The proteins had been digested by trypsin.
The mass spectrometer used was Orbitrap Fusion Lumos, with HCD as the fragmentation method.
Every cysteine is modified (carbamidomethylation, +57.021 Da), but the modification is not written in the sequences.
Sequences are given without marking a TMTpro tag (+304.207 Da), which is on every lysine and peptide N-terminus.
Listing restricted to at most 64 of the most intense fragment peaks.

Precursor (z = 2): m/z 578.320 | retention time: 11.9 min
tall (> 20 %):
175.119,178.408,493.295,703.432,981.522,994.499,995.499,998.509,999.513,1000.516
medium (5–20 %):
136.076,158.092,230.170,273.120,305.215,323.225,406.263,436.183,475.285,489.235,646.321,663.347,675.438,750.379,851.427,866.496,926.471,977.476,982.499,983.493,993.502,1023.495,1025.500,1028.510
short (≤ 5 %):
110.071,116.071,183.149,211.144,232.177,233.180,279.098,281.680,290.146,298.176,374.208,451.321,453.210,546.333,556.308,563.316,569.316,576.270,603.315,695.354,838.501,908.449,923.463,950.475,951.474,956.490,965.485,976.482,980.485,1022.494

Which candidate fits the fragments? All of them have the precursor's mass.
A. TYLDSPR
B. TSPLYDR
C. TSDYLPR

It's B: TSPLYDR.

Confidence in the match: secure, 99%
Annotation: 175.119 [y1], 290.146 [y2], 453.210 [y3], 663.347 [y5], 750.379 [y6], 406.263 [b1], 493.295 [b2], 703.432 [b4], 866.496 [b5], 981.522 [b6], 158.092 [y1-NH3], 273.120 [y2-NH3], 436.183 [y3-NH3], 646.321 [y5-NH3], 475.285 [b2-H2O], 675.438 [a4], 838.501 [a5], 569.316 [precursor-H2O++], 298.176 [internal SPL], 374.208 [internal PLY], 489.235 [internal PLYD], 136.076 [immonium Y], 305.215 [tag ion]